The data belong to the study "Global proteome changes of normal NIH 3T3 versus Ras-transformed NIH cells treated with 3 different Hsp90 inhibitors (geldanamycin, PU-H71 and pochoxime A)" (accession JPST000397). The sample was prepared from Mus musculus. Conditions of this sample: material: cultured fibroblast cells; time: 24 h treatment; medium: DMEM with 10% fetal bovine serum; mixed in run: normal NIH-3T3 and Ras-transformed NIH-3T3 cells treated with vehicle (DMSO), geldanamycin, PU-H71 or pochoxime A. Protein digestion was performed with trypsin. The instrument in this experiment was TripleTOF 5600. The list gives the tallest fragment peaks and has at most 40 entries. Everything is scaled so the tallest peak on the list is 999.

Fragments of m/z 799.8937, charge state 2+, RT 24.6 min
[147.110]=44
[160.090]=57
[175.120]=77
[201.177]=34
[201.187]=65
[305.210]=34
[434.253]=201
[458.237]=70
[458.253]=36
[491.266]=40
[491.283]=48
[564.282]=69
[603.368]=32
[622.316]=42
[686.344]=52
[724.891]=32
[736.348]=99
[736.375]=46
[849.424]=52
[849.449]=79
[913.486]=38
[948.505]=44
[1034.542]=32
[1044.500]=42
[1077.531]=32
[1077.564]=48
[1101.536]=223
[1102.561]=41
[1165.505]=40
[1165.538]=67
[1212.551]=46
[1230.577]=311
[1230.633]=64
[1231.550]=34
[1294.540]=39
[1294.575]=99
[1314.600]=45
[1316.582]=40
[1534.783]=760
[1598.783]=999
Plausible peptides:
1. [iTRAQ8plex]-EGMNIVEAM[Oxidation]ER: firm
Modified residues: an iTRAQ 8-plex tag on the N-terminus and oxidation on M9
Formula: C58[13C]7H111N18[15N]O23S2
Monoisotopic mass: 1597.7747 Da
Bonds covered: 8 of 10
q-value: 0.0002
Protein's organism: Mus musculus
Observed mass: 1597.773 Da
Order not shown by the fragments: A8-E10
Assignments:
175.120 y1
434.253 b1
458.237 y4-CH4SO
491.283 b2
622.316 b3
736.348 b4
849.449 b5
948.505 b6
1077.564 b7
1101.536 y10-CH4SO
1165.538 y10
1598.783 p